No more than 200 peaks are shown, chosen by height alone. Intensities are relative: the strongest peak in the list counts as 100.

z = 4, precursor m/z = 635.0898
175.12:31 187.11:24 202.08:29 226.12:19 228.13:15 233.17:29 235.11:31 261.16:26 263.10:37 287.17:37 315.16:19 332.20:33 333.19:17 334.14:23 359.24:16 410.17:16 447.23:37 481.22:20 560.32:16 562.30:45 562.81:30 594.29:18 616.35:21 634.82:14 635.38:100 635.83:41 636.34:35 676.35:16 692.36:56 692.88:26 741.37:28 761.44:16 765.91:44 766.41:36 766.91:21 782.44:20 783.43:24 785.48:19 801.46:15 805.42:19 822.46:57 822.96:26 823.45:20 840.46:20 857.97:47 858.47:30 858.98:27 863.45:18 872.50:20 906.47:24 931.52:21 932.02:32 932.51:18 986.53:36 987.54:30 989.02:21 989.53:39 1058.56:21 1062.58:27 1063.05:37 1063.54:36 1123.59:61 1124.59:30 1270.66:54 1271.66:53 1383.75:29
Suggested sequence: VSGGIFDFALFLFHNAK(+57.02)EQIAR 90%
Elemental formula: C119H177N31O31; Calculated monoisotopic mass: 2536.3227 Da; Matched intensity: 61%; Bonds covered: 16 of 21; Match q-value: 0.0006; From protein: Malate synthase (aceB, Q1LNK3); Organism: Cupriavidus metallidurans; Measured neutral mass: 2536.330 Da; Residues the ladder does not order: V1-S2, G3-I5, E18-Q19, I20-A21
Matched peaks: 1123.59 (y9) | 822.46 (y13++) | 1270.66 (y10) | 1271.66 (y10 13C) | 857.97 (y14++) | 562.30 (y9++) | 765.91 (y12++) | 989.53 (b10-H2O) | 447.23 (internal-DFAL) | 263.10 (internal-FD) | 986.53 (y8) | 766.41 (y12++ 13C) | 332.20 (internal-FAL) | 932.02 (y15++ 13C) | 175.12 (y1) | 235.11 (internal-FD-CO) | 858.47 (y14++ 13C) | 1124.59 (y9 13C) | 562.81 (y9++ 13C) | 987.54 (y8 13C) | 202.08 (internal-SGG) | 1383.75 (y11) | 233.17 (internal-IF-CO) | 1062.58 (y17++) | 261.16 (internal-IF) | 822.96 (y13++ 13C) | 187.11 (b2) | 334.14 (internal-DFA) | 616.35 (y5) | 766.91 (y12++ 13C2) | 989.02 (y16++) | 931.52 (y15++) | 872.50 (y7) | 226.12 (b3-H2O) | 932.51 (y15++ 13C2) | 359.24 (y3) | 228.13 (internal-GGI) | 801.46 (y6)

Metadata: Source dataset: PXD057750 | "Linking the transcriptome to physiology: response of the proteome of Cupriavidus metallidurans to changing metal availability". The sample was taken from Cupriavidus metallidurans CH34. Sample conditions: medium: Tris-buffered mineral salt medium with sodium gluconate. Peptides were produced with trypsin as the protease. Recorded with HCD fragmentation (instrument: Orbitrap Exploris 480).